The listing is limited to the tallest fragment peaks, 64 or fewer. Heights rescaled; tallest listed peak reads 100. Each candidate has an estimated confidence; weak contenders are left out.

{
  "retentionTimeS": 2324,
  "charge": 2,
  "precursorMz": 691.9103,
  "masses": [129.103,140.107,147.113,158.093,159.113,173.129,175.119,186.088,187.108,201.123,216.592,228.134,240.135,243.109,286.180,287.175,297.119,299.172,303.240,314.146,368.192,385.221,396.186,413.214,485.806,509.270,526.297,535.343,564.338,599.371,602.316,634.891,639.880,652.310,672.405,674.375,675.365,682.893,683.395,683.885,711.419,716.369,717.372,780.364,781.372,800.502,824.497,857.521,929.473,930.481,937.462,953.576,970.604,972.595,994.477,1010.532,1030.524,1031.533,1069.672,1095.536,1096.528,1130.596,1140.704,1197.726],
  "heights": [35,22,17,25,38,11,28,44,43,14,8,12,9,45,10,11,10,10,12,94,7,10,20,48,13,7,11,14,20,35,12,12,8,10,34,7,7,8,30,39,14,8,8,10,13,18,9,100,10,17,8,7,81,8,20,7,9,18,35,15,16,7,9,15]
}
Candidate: NAGAVIGKGGK[+56.0262]NIK (prob. 0.80); alternatively none of these (prob. 0.20)
What each peak is:
147.11: y1 +K
672.41: y6
800.50: y7 +K
857.52: y8 +G
970.60: y9 +I
485.81: y9++
1069.67: y10 +V
535.34: y10++
1140.70: y11 +A
1197.73: y12 +G
599.37: y12++
634.89: y13++ +A
186.09: b2 +NA
243.11: b3 +G
314.15: b4 +A
413.21: b5 +V
526.30: b6 +I
711.42: b8 +GK
129.10: y1-H2O
953.58: y9-NH3
297.12: b4-NH3
396.19: b5-NH3
509.27: b6-NH3
158.09: a2
385.22: a5
683.40: precursor-NH3++
228.13: internal NI
299.17: internal K[+56.0262]N

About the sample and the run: Taxonomy: Homo sapiens. Experimental condition: strain: U2OS; material: cells (histone gel bands from total extract). Proteolytic enzyme: trypsin. Mass spectrometer: Q Exactive HF. Fragmentation method: HCD.